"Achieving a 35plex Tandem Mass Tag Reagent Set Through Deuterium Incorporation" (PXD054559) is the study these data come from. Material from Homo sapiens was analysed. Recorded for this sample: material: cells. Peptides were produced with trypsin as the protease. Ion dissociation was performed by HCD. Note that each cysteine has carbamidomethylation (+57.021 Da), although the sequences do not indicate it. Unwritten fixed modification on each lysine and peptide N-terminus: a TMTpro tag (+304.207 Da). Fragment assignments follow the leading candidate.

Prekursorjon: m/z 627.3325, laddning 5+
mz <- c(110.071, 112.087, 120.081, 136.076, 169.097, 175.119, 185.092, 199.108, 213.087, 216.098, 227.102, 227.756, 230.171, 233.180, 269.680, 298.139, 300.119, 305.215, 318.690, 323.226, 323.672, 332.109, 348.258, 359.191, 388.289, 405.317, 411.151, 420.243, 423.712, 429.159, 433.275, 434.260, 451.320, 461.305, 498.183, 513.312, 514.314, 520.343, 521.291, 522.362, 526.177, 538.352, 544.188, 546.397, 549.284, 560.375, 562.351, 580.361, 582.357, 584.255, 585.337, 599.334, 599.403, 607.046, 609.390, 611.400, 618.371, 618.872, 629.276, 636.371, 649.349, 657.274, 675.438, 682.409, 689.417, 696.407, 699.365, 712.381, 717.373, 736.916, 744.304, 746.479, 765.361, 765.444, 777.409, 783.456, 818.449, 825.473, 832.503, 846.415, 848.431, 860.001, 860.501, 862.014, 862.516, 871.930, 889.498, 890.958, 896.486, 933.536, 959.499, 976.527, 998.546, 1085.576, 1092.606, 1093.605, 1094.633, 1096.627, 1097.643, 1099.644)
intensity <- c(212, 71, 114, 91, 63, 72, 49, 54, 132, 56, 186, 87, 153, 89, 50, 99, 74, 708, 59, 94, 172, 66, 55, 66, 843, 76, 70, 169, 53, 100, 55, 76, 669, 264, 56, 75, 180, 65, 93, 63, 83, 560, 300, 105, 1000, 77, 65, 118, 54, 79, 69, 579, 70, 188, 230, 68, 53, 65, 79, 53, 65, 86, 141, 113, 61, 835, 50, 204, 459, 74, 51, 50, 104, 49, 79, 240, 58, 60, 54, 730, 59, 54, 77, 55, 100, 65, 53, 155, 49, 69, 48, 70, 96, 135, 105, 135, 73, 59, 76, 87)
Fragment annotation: 451.320: y1 +K | 538.352: y2 +S | 269.680: y2^2 | 609.390: y3 +A | 783.456: y5 +SS | 998.546: y7 +SQ | 1085.576: y8 +S | 420.243: b1 +D | 549.284: b2 +E | 717.373: b4 +PA | 846.415: b5 +E | 959.499: b6 +L | 520.343: y2-H2O | 765.444: y5-H2O | 699.365: b4-H2O | 521.291: a2 | 298.139: EPA internal | 300.119: PDS internal | 332.109: DSE internal | 429.159: PDSE internal | 544.188: PDSED internal | 657.274: PDSEDL internal | 675.438: ELK internal | 305.215: cleaved tag
Top candidate: DEPAELKPDSEDLSSQSSASK [near certain]
Modifications: only the fixed ones; Molecular formula: C114[13C]21H221N27[15N]6O50; Calculated monoisotopic mass: 3131.6292 Da; Intensity explained: 42%; Bonds covered: 11 of 20; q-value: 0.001; Stretches of unproven order: P3-A4, K7-L13, S15-Q16